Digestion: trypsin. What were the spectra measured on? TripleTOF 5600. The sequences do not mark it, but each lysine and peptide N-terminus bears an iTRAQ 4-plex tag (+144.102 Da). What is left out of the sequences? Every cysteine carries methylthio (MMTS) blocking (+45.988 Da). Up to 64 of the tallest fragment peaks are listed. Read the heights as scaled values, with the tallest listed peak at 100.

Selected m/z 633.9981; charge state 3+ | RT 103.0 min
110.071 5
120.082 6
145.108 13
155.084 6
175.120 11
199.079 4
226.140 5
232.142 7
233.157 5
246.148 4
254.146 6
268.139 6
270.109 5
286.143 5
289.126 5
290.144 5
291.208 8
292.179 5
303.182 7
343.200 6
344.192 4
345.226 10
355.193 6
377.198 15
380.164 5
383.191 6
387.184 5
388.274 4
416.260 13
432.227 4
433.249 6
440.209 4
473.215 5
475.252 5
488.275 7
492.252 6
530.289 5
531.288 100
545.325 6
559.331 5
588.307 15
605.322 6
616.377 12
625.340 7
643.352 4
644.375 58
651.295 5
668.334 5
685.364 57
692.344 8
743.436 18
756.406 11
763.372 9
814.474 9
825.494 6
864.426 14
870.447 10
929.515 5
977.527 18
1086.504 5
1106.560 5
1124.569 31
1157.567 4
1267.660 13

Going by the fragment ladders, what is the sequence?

The precursor ion (m/z 633.9981, charge 3+) has a neutral mass of 1898.972 Da.

y series, read from the C-terminus, starting from water plus a proton (19.018):
y1 175.120: +156.102 = R
y2 303.182: +128.062 = Q
y3 432.227: +129.045 = E
y5 588.307: +156.080 = a mass that would fit G + V
y6 685.364: +97.057 = P
y7 756.406: +71.042 = A
y8 870.447: +114.041 = N
y10 1086.504: +216.057 = a mass that would fit D + T, or E + S
Mass difference, last y ion to MH+: 813.48 = an unresolved gap

b ladder, starting at 1.007 for a proton, read from the N-terminus:
b1 232.142: +231.135 = S with the terminal +144.10
b2 345.226: +113.084 = L/I
b3 416.260: +71.034 = A
b4 531.288: +115.028 = D
b5 644.375: +113.087 = L/I
b6 743.436: +99.061 = V
b7 814.474: +71.038 = A
b8 929.515: +115.041 = D

Given the precursor mass, the b ion at 929.515 and the y ion at 870.447 break bonds that are 101.03 apart: T

Combined: SLADLVADTNAP<156.080>EQR. These steps give only the mass of each gap. L is written for L/I.

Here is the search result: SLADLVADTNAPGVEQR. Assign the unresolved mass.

GV weighs 156.090, for the gap of 156.080.
The whole peptide comes to 1898.982 Da, against 1898.972 measured.

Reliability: 98%
Fragment ions: y1 at 175.120; y2 at 303.182; y3 at 432.227; y5 at 588.307; y6 at 685.364; y7 at 756.406; y8 at 870.447; y10 at 1086.504; y11 at 1157.567; b1 at 232.142; b2 at 345.226; b3 at 416.260; b4 at 531.288; b5 at 644.375; b6 at 743.436; b7 at 814.474; b8 at 929.515; y5-NH3(2+) at 286.143; y6-NH3 at 668.334; a3 at 388.274; a5 at 616.377; int PGVE at 383.191; intact tag at 145.108